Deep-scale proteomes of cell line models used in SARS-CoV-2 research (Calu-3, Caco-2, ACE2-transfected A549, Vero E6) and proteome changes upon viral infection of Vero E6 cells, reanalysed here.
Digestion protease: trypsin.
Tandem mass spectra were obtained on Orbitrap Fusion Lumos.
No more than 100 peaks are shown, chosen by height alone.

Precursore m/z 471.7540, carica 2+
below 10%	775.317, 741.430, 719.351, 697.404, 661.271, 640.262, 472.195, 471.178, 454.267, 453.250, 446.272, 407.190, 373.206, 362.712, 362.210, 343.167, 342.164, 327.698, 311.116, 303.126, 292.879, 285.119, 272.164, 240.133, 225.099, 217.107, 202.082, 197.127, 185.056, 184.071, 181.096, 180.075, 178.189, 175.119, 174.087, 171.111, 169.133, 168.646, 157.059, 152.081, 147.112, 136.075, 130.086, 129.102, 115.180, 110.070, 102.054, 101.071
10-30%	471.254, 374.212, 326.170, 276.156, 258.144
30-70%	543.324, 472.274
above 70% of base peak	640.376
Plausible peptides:
1) NSTPPSLAR | 99%
Share of listed intensity explained: 40%
Bond coverage: 5 of 8
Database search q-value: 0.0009
Measured neutral mass: 941.493 Da
Interpreted peaks: 174.09 -> a2, 175.12 -> y1, 184.07 -> b2-H2O, 185.06 -> b2-NH3, 202.08 -> b2, 272.16 -> y5^2, 285.12 -> b3-H2O, 303.13 -> b3, 362.21 -> y7-H2O^2, 446.27 -> y4, 543.32 -> y5, 640.38 -> y6, 741.43 -> y7